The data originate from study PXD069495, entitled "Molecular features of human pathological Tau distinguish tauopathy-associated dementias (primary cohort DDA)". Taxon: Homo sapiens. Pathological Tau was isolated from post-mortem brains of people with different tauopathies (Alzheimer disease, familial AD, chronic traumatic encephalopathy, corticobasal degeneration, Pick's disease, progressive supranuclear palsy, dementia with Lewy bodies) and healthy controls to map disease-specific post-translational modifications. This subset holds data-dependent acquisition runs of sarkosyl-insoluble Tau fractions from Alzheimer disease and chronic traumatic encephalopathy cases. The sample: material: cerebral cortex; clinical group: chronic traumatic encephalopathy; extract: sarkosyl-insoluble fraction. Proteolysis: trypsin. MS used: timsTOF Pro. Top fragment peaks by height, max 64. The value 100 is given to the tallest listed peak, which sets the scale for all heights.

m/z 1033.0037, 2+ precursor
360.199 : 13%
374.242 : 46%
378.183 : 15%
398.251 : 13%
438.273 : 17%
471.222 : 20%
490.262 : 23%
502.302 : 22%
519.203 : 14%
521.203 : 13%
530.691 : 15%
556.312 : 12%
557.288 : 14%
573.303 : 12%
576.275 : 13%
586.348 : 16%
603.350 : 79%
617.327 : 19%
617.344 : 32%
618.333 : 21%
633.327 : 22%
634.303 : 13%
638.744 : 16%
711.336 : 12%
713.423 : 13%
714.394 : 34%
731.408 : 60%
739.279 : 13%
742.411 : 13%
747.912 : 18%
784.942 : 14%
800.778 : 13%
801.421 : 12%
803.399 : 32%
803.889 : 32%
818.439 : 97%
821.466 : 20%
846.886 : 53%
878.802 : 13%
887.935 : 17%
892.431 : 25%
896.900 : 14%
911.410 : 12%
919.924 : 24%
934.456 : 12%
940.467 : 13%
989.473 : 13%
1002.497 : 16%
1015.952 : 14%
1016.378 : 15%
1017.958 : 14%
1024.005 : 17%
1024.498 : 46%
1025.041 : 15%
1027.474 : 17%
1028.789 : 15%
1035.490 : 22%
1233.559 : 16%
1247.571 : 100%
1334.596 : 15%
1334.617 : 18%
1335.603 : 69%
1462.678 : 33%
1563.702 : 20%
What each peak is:
ion	m/z
b3	374.242
internal LFQT	490.262
b4	502.302
internal M(+15.99)QGW	519.203
b5	603.350
y5	617.344
b6	731.408
b7-NH3	801.421
b7	818.439
y7	892.431
y15-NH3 2+	911.410
y15 2+	919.924
p-H2O 2+	1024.005
p-NH3 2+	1024.498
y10	1247.571
y11	1334.596
y12	1462.678
y13	1563.702
Putative peptide: LLFQTQSPEEM(+15.99)QGWINK
Assignment confidence: 0.98
Chemical formula: C92H141N23O29S
Precursor error: -2.8 ppm
Intensity explained: 45%
Bond coverage: 8 of 16
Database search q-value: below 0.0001
Protein's organism: Homo sapiens
Observed mass: 2063.993 Da
Order not shown by the fragments: P8-E10, M11-Q12, G13-K17